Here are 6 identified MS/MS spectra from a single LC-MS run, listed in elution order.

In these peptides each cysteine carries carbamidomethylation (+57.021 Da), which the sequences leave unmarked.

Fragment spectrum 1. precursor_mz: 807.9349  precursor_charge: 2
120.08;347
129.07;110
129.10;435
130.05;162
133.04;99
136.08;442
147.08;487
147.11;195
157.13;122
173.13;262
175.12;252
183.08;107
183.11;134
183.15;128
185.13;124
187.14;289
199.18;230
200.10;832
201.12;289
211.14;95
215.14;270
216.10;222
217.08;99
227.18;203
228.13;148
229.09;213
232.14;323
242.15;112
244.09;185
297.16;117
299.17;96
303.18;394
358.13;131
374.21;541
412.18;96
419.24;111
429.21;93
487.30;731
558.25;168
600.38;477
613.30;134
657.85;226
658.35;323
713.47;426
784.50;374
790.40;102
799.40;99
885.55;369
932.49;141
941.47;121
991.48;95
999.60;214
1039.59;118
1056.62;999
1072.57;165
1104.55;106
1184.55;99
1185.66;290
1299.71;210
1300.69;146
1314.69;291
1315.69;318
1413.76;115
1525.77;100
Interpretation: VTNNEGNTALILAAGR selected as M+1
Confidence: 0.99
PTMs: none | Elemental formula: C67H116N22O24 | From protein: Ankyrin repeat protein 1 (GL50803_0014872, A8B7P9) | Taxon: Giardia intestinalis
Assignments: 129.07 = AG internal, 157.13 = AL-CO internal, 173.13 = a2, 175.12 = y1, 183.11 = b2-H2O, 185.13 = AL internal, 199.18 = LI-CO internal, 200.10 = AAG internal, 201.12 = b2, 216.10 = TN internal, 227.18 = LI internal, 229.09 = NN internal, 232.14 = y2, 244.09 = NE internal, 297.16 = b3-H2O, 303.18 = y3, 358.13 = NNE internal, 374.21 = y4, 412.18 = b4-NH3, 429.21 = b4, 487.30 = y5, 558.25 = b5, 600.38 = y6, 713.47 = y7, 784.50 = y8, 885.55 = y9, 999.60 = y10, 1039.59 = y11-NH3, 1056.62 = y11, 1185.66 = y12, 1299.71 = y13, 1413.76 = y14

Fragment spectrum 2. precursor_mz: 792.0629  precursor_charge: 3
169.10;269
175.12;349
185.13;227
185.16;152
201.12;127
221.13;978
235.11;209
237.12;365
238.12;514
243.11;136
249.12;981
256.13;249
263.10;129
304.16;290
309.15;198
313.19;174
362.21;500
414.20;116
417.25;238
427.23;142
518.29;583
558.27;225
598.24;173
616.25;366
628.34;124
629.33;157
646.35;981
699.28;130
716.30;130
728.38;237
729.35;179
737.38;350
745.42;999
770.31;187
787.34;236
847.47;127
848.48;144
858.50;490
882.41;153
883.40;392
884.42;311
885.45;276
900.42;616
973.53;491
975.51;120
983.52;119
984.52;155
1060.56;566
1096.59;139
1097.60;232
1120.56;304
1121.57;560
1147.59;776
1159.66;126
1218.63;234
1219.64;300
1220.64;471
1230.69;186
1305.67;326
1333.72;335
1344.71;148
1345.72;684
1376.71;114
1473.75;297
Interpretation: AIQNMGDGLPASASSDLVQTIER selected as M+1
Confidence: 0.99
PTMs: none | Elemental formula: C98H165N29O37S | From protein: Spindle pole protein (GL50803_007031, A8BCS1) | Taxon: Giardia intestinalis
Assignments: 169.10 = PA internal, 175.12 = y1, 185.13 = b2, 238.12 = PAS-H2O internal, 243.11 = QN internal, 256.13 = PAS internal, 304.16 = y2, 313.19 = b3, 414.20 = PASAS internal, 417.25 = y3, 427.23 = b4, 518.29 = y4, 558.27 = b5, 628.34 = y5-H2O, 629.33 = y5-NH3, 646.35 = y5, 728.38 = y14-H2O²⁺, 737.38 = y14²⁺, 745.42 = y6, 770.31 = b8-NH3, 787.34 = b8, 858.50 = y7, 882.41 = b9-H2O, 883.40 = b9-NH3, 900.42 = b9, 973.53 = y8, 1060.56 = y9, 1147.59 = y10, 1218.63 = y11, 1219.64 = y11 iso1, 1305.67 = y12, 1376.71 = y13, 1473.75 = y14

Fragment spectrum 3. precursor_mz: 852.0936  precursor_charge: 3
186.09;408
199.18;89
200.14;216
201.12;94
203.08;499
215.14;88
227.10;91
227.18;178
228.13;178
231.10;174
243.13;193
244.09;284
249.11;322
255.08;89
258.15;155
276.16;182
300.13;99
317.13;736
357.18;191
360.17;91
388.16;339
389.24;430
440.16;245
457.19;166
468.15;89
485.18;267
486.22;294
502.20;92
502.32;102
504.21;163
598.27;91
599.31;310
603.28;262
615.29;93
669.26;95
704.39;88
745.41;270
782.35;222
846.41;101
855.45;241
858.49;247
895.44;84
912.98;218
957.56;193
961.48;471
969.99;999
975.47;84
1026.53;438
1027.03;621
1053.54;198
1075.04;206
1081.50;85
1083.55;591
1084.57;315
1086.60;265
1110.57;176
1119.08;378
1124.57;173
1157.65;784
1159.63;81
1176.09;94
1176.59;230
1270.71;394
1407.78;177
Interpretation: MANANINDSNTHIAEVINEILEK selected as M+1
Confidence: 0.99
PTMs: none | Elemental formula: C107H177N31O39S | From protein: Long chain fatty acid CoA ligase 5 (GL50803_0021118, A0A644FBC3) | Taxon: Giardia intestinalis
Assignments: 186.09 = AN internal, 199.18 = IL-CO internal, 200.14 = NI-CO internal, 203.08 = b2, 215.14 = EI-CO internal, 227.18 = IL internal, 228.13 = NI internal, 243.13 = EI internal, 244.09 = NE internal, 258.15 = y2-H2O, 276.16 = y2, 300.13 = NAN internal, 317.13 = b3, 357.18 = INE internal, 360.17 = a4, 388.16 = b4, 389.24 = y3, 485.18 = b5-NH3, 502.20 = b5, 502.32 = y4, 598.27 = b6-NH3, 615.29 = b6, 704.39 = y12²⁺, 745.41 = y6, 855.45 = y15²⁺, 858.49 = y7, 912.98 = y16²⁺, 957.56 = y8, 961.48 = y17-NH3²⁺, 969.99 = y17²⁺, 1026.53 = y18²⁺, 1027.03 = y18²⁺ iso1, 1075.04 = y19-NH3²⁺, 1083.55 = y19²⁺, 1086.60 = y9, 1110.57 = y20-NH3²⁺, 1119.08 = y20²⁺, 1157.65 = y10, 1176.09 = y21²⁺, 1176.59 = y21²⁺ iso1, 1270.71 = y11, 1407.78 = y12

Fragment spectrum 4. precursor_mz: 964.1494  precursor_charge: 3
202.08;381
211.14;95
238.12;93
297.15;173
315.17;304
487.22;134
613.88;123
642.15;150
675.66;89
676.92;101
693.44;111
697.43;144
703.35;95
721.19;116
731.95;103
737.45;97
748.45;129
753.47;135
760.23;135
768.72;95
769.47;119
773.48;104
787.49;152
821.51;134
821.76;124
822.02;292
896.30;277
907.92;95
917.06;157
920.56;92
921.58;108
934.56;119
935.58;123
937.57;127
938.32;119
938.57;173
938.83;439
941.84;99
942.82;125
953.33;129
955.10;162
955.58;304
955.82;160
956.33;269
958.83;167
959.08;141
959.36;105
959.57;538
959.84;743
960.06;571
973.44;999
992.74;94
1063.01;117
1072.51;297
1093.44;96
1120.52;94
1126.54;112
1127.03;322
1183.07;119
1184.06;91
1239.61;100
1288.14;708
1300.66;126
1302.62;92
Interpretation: NSLPLLELAEETAHAEVVPEVESCPR selected as M+1
Confidence: 0.90
PTMs: only the fixed ones | Elemental formula: C124H201N33O44S | From protein: Uncharacterized protein (GL50803_0016550, A8BIY9) | Taxon: Giardia intestinalis
Assignments: 202.08 = b2, 297.15 = b3-H2O, 315.17 = b3, 487.22 = y8²⁺, 973.44 = y8, 1072.51 = y9, 1126.54 = y20²⁺, 1127.03 = y20²⁺ iso1, 1183.07 = y21²⁺, 1239.61 = y22²⁺, 1288.14 = y23²⁺

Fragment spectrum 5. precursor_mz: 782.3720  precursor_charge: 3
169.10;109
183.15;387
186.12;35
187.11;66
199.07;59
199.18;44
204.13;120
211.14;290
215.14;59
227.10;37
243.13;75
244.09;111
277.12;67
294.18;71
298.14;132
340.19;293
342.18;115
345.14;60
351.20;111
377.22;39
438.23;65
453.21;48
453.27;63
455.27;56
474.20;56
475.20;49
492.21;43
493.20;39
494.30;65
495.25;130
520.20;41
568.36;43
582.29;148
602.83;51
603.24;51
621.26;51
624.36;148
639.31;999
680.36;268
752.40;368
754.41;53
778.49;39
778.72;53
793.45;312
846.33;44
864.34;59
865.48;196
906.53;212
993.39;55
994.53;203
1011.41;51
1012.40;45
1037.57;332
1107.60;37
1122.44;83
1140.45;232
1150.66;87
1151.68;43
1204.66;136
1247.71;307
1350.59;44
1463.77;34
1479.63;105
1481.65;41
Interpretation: GGETFEDQFEPIELLGSGSFGK selected as M+1
Confidence: 0.99
PTMs: none | Elemental formula: C105H154N24O37 | From protein: non-specific serine/threonine protein kinase (GL50803_00113553, A8BLC3) | Taxon: Giardia intestinalis
Assignments: 183.15 = PI-CO internal, 186.12 = y2-H2O, 187.11 = y2-NH3, 204.13 = y2, 211.14 = PI internal, 215.14 = IE-CO internal, 227.10 = EP internal, 243.13 = IE internal, 244.09 = b3, 277.12 = FE internal, 340.19 = EPI internal, 345.14 = b4, 351.20 = y3, 438.23 = y4, 453.27 = PIEL internal, 474.20 = b5-H2O, 492.21 = b5, 495.25 = y5, 520.20 = FEDQ internal, 582.29 = y6, 602.83 = y12²⁺, 603.24 = b6-H2O, 621.26 = b6, 639.31 = y7, 752.40 = y8, 846.33 = b8-H2O, 864.34 = b8, 865.48 = y9, 993.39 = b9-H2O, 1011.41 = b9, 1107.60 = y11, 1122.44 = b10-H2O, 1140.45 = b10, 1204.66 = y12, 1350.59 = b12, 1479.63 = b13

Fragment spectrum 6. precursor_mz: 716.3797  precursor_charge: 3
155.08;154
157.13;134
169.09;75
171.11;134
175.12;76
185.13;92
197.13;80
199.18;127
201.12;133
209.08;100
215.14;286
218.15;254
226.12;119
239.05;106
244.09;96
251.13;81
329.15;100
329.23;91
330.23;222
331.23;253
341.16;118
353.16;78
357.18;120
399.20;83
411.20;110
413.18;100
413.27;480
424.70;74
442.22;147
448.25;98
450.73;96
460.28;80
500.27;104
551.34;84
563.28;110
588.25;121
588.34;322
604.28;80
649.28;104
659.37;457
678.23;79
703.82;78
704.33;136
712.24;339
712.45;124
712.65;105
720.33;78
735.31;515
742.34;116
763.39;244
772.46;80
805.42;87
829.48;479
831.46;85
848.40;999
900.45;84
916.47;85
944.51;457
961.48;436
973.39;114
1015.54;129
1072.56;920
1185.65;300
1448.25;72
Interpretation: MQQAEFLIIGADGLAQEIAK selected as M+1
Confidence: 0.99
PTMs: none | Elemental formula: C95H156N24O30S | From protein: Ubiquitin-like 1-activating enzyme E1A (GL50803_0010661, A8BBP6) | Taxon: Giardia intestinalis
Assignments: 157.13 = LA-CO internal, 171.11 = IG internal, 185.13 = LA internal, 201.12 = y2-NH3, 218.15 = y2, 244.09 = GAD internal, 331.23 = y3, 357.18 = IGAD internal, 460.28 = y4, 588.25 = b5, 588.34 = y5, 659.37 = y6, 735.31 = b6, 772.46 = y7, 829.48 = y8, 848.40 = b7, 944.51 = y9, 961.48 = b8, 1015.54 = y10, 1072.56 = y11, 1185.65 = y12

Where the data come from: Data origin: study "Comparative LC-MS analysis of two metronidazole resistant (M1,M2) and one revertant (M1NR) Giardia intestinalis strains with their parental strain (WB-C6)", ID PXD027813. The sample material stems from Giardia lamblia ATCC 50803. Sample details: material: trophozoite cells; medium: TYI-S-33; strain: WB-C6; genotype: parental, metronidazole sensitive. Digestion: trypsin. Spectra from Q Exactive Plus, fragmentation method HCD.